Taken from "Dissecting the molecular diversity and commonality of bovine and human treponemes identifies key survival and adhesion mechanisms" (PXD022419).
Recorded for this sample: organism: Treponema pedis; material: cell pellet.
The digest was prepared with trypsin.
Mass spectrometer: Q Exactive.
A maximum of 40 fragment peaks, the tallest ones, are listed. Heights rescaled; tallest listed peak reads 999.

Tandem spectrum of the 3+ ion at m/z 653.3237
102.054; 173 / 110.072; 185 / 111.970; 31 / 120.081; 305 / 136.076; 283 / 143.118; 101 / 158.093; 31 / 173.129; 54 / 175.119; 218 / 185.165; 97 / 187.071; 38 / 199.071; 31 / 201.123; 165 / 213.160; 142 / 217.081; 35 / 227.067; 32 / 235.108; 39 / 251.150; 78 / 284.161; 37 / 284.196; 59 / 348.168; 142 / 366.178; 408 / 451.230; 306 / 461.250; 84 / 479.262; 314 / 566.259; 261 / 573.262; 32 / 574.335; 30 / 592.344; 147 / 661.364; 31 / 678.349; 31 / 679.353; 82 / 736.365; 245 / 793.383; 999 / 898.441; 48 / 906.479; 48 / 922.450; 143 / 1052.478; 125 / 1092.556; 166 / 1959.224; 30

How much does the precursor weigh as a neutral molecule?
It is 1956.949 Da, since (m/z − 1.00728) × 3 gives that value.

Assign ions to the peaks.
y1 (175.119); y3 (451.230); y4 (566.259); y6 (736.365); y7 (793.383); y8 (906.479); b3 (366.178); b4 (479.262); b5 (592.344); b9 (1052.478); y1-NH3 (158.093); b3-H2O (348.168); b4-H2O (461.250); b5-H2O (574.335); b6-H2O (661.364); a1 (102.054); a2 (201.123); int(SE-H2O) (199.071); int(SE) (217.081); int(HI) (251.150); H immonium (110.072); F immonium (120.081)

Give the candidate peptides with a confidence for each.
EVHILSEEDLGGLDFER
Conf.: secure

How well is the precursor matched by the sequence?
The m/z should be 653.3216 in theory, so the error is +3.3 ppm.

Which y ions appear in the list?
y1, y3, y4, y6, y7 and y8.

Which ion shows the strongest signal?
Ion y7 is the peak at m/z 793.383: the last 7 residues (GGLDFER), charge 1+.